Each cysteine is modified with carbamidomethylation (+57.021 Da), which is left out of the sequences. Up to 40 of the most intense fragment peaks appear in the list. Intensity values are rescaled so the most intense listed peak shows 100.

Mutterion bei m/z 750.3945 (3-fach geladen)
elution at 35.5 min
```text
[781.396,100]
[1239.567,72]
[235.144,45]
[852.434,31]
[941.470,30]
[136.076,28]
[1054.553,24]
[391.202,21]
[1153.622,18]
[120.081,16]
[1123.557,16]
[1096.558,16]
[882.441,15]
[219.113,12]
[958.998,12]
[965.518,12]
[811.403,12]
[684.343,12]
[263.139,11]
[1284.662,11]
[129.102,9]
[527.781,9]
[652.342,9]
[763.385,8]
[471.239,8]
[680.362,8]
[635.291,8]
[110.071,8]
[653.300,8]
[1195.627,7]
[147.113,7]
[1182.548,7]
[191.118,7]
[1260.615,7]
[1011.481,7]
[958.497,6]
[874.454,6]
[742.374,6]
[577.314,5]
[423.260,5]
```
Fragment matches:
147.113: y1 +K
684.343: y7
781.396: y8 +P
391.202: y8 2+
852.434: y9 +A
965.518: y10 +L
1096.558: y11 +M
1195.627: y12 +V
742.374: b6
941.470: b9 +AAG
471.239: b9 2+
1054.553: b10 +I
527.781: b10 2+
1153.622: b11 +V
577.314: b11 2+
1284.662: b12 +M
129.102: y1-H2O
763.385: y8-H2O
110.071: immonium H
Interpretation: NKE[Methyl]NLEAAGIVMLAPGTGQGHK
Confidence in the match: long shot
Alternative assignments: NKENLE[Methyl]AAGIVMLAPGTGQGHK [long shot]
Measured neutral mass: 2248.162 Da

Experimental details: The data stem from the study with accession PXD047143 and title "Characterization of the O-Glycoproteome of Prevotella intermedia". The biological material was derived from Prevotella intermedia ATCC 25611 = DSM 20706. The sample: strain: ATCC 25611. The protein sample was treated with trypsin for digestion. Spectra from Orbitrap Fusion Lumos.